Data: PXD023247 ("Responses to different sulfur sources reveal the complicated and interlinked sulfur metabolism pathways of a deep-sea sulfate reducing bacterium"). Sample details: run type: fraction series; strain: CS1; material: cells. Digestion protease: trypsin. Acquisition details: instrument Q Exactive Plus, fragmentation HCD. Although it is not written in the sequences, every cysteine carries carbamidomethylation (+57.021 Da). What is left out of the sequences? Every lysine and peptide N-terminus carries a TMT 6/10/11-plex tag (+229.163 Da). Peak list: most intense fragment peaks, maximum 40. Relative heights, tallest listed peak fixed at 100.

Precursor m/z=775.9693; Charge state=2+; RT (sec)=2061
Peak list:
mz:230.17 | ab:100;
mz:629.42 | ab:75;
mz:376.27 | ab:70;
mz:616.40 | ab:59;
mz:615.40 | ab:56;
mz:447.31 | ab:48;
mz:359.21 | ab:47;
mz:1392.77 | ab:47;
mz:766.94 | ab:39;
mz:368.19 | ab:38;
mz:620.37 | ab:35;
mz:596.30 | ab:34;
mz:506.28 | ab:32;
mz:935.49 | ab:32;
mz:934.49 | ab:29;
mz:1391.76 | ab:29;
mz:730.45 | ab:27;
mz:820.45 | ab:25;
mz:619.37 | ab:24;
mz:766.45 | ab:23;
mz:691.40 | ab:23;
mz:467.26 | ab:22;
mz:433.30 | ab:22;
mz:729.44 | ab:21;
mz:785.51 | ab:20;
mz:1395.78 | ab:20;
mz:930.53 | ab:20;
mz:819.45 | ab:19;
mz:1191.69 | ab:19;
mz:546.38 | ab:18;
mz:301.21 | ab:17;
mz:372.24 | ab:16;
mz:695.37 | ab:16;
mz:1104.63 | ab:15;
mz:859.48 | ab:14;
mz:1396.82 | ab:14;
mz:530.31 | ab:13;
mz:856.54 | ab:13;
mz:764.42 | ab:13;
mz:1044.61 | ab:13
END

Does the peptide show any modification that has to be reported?
No modification to report.

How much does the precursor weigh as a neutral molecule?
1549.924 Da [(m/z − 1.00728) × 2].

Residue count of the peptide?
It has 11 residues.

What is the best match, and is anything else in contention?
#1 AAGTYAQLVAK - almost certain

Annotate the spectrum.
230.17 (cleaved tag), 301.21 (b(1)), 372.24 (b(2)), 376.27 (y(1)), 447.31 (y(2)), 530.31 (b(4)), 546.38 (y(3)), 764.42 (b(6)), 1104.63 (b(9))
Likely also present: EFLAENPAAK [z=2] - 506.28 (b(2)), 615.40 (y(4)), 619.37 (b(3)), 729.44 (y(5)), 819.45 (b(5))